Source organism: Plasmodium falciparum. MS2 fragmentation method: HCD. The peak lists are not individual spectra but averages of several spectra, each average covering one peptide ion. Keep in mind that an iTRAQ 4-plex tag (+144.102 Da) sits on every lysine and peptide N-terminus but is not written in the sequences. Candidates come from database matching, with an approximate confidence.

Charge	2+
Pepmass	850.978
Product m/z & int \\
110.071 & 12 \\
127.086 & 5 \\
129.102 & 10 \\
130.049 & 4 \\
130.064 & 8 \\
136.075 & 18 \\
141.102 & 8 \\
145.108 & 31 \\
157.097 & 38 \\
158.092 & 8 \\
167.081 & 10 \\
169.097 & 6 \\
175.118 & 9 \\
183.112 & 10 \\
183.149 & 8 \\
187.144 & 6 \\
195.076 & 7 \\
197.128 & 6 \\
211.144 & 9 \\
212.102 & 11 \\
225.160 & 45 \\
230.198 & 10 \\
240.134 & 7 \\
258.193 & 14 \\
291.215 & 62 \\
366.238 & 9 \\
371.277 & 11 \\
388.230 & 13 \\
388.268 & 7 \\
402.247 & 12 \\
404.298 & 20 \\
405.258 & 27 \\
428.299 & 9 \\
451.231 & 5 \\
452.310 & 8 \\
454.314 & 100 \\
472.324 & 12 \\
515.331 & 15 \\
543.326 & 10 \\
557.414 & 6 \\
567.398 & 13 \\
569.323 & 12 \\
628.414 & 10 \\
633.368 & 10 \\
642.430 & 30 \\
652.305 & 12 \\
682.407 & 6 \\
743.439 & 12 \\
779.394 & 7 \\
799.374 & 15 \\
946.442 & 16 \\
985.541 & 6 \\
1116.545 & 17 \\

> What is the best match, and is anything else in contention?
IITIGLFFSNFER
Match probability: 99%

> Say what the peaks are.
145.108 [tag ion] | 158.092 [y1-NH3] | 175.118 [y1] | 230.198 [a1] | 258.193 [b1] | 371.277 [b2] | 451.231 [y3] | 454.314 [b3-H2O] | 472.324 [b3] | 567.398 [b4-H2O] | 642.430 [b5] | 652.305 [y5] | 799.374 [y6] | 946.442 [y7] | 1116.545 [y9]

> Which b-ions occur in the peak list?
b1, b2, b3 and b5.

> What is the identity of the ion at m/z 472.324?
At m/z 472.324 the ion is b3, which denotes the first 3 residues (IIT), charge 1+.

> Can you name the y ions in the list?
y1, y3, y5, y6, y7 and y9.